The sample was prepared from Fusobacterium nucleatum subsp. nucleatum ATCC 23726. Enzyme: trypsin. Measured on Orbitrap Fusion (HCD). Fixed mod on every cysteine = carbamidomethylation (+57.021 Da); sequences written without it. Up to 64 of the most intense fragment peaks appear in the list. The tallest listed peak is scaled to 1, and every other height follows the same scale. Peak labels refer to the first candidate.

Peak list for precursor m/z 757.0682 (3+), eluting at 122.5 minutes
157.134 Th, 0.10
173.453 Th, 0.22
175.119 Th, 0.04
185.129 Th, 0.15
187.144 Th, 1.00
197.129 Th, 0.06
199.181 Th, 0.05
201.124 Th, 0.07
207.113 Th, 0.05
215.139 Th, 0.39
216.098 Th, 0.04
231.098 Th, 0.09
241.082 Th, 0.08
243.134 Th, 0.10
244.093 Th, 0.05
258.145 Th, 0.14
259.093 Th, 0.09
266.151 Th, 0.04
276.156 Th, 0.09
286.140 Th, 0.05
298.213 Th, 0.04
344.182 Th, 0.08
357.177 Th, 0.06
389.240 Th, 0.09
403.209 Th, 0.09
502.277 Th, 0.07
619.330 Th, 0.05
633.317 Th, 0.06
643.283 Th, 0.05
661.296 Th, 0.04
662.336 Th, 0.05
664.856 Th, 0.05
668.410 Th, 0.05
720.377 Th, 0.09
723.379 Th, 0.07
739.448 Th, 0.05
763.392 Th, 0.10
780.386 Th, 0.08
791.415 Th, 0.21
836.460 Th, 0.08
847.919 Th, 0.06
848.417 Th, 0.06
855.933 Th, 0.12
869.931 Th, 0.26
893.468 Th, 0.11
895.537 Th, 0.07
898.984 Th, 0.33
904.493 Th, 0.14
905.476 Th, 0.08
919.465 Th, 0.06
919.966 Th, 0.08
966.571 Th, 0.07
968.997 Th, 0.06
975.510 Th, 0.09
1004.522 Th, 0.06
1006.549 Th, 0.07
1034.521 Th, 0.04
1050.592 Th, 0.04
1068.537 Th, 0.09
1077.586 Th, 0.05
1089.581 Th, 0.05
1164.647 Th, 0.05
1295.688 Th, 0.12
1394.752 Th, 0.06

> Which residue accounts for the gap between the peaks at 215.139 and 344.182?
Here the gap is 129.043, a match for glutamate (E) with its residue mass of 129.043.

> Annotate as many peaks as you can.
276.16: y_2
389.24: y_3
619.33: y_5
720.38: y_6
791.42: y_7
904.49: y_8
1164.65: y_10
1295.69: y_11
1394.75: y_12
898.98: y_16^2
723.38: y_19^3
215.14: b_2
344.18: b_3
258.15: y_2-H2O
197.13: b_2-H2O
187.14: a_2
157.13: internal-LA-CO
185.13: internal-LA
231.10: internal-TE
241.08: internal-EE-H2O
243.13: internal-LE
259.09: internal-EE
266.15: internal-PPA
298.21: internal-ILA
403.21: internal-PPAH
502.28: internal-PPAHV
633.32: internal-PPAHVM

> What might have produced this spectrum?
1. TLEEPPAHVMFILATTELEK	99%